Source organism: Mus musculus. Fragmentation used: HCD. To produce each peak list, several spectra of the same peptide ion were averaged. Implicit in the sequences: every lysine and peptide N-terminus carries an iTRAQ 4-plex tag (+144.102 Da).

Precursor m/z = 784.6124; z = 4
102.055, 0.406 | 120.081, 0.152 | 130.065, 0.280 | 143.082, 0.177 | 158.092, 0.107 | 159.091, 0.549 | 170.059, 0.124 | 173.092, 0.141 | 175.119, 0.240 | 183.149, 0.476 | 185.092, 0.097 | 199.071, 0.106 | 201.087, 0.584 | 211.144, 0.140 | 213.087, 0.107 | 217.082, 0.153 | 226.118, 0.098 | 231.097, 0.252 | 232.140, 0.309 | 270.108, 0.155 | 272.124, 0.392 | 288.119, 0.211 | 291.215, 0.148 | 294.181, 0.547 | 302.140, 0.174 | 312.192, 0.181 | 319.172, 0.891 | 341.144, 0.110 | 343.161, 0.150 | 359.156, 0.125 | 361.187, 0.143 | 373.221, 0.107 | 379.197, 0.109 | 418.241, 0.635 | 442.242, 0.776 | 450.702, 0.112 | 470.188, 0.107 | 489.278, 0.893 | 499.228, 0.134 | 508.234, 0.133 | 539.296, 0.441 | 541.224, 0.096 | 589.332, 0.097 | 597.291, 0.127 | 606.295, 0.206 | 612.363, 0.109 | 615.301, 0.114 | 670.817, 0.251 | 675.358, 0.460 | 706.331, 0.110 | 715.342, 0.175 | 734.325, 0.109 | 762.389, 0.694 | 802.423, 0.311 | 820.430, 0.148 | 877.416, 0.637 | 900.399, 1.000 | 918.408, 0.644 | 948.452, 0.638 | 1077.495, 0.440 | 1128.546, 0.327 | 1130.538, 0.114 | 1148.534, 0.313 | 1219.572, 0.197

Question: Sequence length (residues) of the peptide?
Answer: Residue count: 29.

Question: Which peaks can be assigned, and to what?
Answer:
| m/z | ion |
|---|---|
| 102.055 | imm(E) |
| 143.082 | internal-AA |
| 158.092 | y(1)-17 |
| 159.091 | imm(W) |
| 173.092 | internal-EA-28 |
| 175.119 | y(1) |
| 183.149 | internal-PI-28 |
| 185.092 | internal-PS |
| 199.071 | internal-SE-18 |
| 201.087 | internal-EA |
| 211.144 | internal-PI |
| 213.087 | internal-TE-18 |
| 217.082 | internal-SE |
| 231.097 | internal-TE |
| 232.140 | y(2) |
| 270.108 | internal-EAS-18 |
| 272.124 | internal-EAA |
| 288.119 | internal-EAS |
| 294.181 | internal-PIT-18 |
| 302.140 | internal-TEA |
| 312.192 | internal-PIT |
| 319.172 | y(3) |
| 343.161 | internal-AAEA |
| 359.156 | internal-ASEA |
| 373.221 | b(2) |
| 379.197 | internal-PPPS |
| 418.241 | y(4) |
| 442.242 | b(3)-98 |
| 489.278 | y(5) |
| 539.296 | b(4)-98 |
| 589.332 | internal-PPPSPI |
| 675.358 | y(6) |
| 706.331 | a(5) |
| 734.325 | b(5) |
| 762.389 | y(7) |
| 820.430 | b(7)-98 |
| 877.416 | y(8) |
| 900.399 | b(7)-18 |
| 918.408 | b(7) |
| 948.452 | y(9) |
| 1077.495 | y(10) |
| 1128.546 | b(9) |
| 1148.534 | y(11) |
| 1219.572 | y(12) |

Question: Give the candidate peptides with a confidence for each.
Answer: LDS[+79.9663]PPPSPITEASEAAEAAEADSWAVSGR 99%

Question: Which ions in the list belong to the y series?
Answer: y1, y2, y3, y4, y5, y6, y7, y8, y9, y10, y11 and y12.